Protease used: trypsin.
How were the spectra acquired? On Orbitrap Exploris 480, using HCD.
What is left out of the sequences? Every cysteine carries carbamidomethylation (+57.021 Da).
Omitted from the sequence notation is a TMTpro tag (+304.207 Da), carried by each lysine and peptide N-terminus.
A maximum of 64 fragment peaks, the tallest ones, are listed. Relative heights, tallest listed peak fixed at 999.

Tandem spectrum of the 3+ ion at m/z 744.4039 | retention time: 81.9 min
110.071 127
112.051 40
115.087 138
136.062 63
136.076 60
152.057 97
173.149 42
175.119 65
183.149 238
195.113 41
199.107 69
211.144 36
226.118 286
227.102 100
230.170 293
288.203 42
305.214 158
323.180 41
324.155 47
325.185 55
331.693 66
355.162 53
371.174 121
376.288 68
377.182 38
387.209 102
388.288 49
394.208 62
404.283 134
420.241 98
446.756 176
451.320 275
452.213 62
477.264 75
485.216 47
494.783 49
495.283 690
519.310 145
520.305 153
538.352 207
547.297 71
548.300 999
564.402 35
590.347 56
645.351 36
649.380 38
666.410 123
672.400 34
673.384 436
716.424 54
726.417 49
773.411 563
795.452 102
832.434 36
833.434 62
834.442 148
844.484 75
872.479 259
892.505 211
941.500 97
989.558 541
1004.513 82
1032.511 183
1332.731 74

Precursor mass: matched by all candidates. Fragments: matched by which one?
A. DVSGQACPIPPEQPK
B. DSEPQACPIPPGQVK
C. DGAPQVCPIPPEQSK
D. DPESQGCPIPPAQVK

Result: C, DGAPQVCPIPPEQSK.

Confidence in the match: confident
Marked peaks:
- b3, 548.300
- y6++, 495.283
- b5, 773.411
- y6, 989.558
- internal-PQ, 226.118
- y1, 451.320
- b6, 872.479
- internal-PI-CO, 183.149
- y5, 892.505
- y2, 538.352
- b7, 1032.511
- y5++, 446.756
- tag ion, 305.214
- a3, 520.305
- y3, 666.410
- internal-CPI, 371.174
- y4, 795.452
- internal-PE, 227.102
- b1, 420.241
- a7, 1004.513
- b2, 477.264
- a6, 844.484
- internal-PE-CO, 199.107
- internal-PPEQ, 452.213
- internal-PQV, 325.185
- internal-PEQ, 355.162
- internal-PQVC, 485.216
- internal-PPE, 324.155
- internal-PP, 195.113
- y3-NH3, 649.380
- internal-PI, 211.144
- b4, 645.351